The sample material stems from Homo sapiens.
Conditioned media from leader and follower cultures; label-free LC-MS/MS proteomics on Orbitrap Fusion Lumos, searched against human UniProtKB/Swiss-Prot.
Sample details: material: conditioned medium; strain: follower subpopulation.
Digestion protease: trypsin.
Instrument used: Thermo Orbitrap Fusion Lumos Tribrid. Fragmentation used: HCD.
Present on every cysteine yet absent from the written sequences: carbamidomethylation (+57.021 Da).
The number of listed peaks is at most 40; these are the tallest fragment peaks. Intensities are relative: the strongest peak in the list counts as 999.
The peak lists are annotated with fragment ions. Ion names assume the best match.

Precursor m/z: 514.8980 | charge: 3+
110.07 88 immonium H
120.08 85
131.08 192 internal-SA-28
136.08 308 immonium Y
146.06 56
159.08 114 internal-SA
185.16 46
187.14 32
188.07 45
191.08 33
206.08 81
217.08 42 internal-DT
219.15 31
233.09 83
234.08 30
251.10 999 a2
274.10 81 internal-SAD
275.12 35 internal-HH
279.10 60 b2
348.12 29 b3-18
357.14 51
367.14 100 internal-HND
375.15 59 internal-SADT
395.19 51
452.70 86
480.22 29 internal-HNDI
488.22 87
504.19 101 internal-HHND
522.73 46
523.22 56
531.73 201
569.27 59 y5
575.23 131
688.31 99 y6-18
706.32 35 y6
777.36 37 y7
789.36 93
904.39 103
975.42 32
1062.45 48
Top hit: DYSADTLAHHNDIA, probability 90%
Modified residues: none; Theoretical neutral mass: 1541.6746 Da; Share of listed intensity explained: 62%; Bond coverage: 4 of 13; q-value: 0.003; Protein: Urokinase-type plasminogen activator (PLAU, P00749); Measured neutral mass: 1541.672 Da